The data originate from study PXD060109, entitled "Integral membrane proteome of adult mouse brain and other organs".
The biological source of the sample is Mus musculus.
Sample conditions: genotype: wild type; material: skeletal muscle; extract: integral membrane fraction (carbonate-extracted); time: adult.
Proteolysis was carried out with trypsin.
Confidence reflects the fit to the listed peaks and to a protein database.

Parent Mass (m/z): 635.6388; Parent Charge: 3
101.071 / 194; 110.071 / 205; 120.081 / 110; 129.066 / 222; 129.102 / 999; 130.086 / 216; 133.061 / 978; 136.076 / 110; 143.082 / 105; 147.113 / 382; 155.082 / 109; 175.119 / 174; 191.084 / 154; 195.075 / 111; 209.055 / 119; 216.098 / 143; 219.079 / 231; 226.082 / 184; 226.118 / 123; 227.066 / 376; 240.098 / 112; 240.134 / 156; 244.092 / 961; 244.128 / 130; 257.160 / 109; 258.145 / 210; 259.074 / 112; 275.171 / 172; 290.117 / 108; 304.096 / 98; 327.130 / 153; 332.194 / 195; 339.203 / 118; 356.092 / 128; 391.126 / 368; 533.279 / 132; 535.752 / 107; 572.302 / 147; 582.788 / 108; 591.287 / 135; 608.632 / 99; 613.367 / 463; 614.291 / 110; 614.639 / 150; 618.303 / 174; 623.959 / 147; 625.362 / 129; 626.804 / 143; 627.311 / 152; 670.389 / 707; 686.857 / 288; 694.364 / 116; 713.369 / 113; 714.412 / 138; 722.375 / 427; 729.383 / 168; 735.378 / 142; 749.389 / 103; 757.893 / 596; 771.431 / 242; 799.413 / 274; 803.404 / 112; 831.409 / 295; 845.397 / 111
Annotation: y1 (147.113), y2 (275.171), y5 (613.367), y6 (714.412), y11(2+) (686.857), y12(2+) (722.375), y13(2+) (757.893), y14(2+) (831.409), b2 (244.092), b3 (391.126), y1-H2O (129.102), y1-NH3 (130.086), y2-H2O (257.160), y2-NH3 (258.145), y12-H2O(2+) (713.369), y14-CH4SO(2+) (799.413), b2-H2O (226.082), b2-NH3 (227.066), b3-CH4SO (327.130), a2 (216.098), int AAT-H2O (226.118), int AAT (244.128), int M[Oxidation]AA (290.117), int PLQ (339.203), immonium Q (101.071)
Leading candidate: DQM[Oxidation]AATEQDK[Carbamidomethyl]TPLQQK [low, 50%]; alternatively DQM[Oxidation]AATE[Carbamidomethyl]QDKTPLQQK [very low, 10%]; alternatively DQM[Oxidation]AATEQD[Carbamidomethyl]KTPLQQK [very low, 10%]
The site of the modification is ambiguous.
Precursor neutral mass: 1903.895 Da